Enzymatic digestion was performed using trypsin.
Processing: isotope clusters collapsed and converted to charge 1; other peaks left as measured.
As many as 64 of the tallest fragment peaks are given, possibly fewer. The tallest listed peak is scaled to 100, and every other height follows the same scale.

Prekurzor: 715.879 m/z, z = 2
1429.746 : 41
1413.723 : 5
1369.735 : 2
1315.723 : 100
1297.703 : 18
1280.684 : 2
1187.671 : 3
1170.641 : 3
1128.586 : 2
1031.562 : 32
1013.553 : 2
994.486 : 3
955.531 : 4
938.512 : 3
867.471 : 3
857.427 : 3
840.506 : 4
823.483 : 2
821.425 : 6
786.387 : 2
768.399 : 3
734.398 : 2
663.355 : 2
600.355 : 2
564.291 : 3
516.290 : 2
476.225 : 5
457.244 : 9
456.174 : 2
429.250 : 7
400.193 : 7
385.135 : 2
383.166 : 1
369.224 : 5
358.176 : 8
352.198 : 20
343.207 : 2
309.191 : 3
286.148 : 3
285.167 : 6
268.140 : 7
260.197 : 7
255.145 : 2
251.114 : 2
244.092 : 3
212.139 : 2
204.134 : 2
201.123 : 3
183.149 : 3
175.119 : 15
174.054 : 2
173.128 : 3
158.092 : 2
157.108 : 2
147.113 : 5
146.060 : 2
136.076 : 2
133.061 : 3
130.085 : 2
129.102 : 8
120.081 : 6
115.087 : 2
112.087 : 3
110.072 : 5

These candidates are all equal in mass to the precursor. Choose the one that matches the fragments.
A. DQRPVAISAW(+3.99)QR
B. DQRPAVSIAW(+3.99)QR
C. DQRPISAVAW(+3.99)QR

C (DQRPISAVAW(+3.99)QR).

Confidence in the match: highly likely
Assigned peaks: {"imm(R-17)": 112.087, "y1-18": 157.108, "y1-17": 158.092, "internal-IS-28": 173.128, "y1": 175.119, "internal-IS": 201.123, "b2": 244.092, "y2-18": 285.167, "y2-17": 286.148, "b3-17": 383.166, "b3": 400.193, "y3-17": 476.225, "y9^2": 516.290, "y4": 564.291, "y5": 663.355, "y6": 734.398, "b7": 768.399, "y7": 821.425, "b8": 867.471, "b9": 938.512, "y9-18": 1013.553, "y9": 1031.562, "b10": 1128.586, "y10-17": 1170.641, "y10": 1187.671, "y11-18": 1297.703, "y11": 1315.723}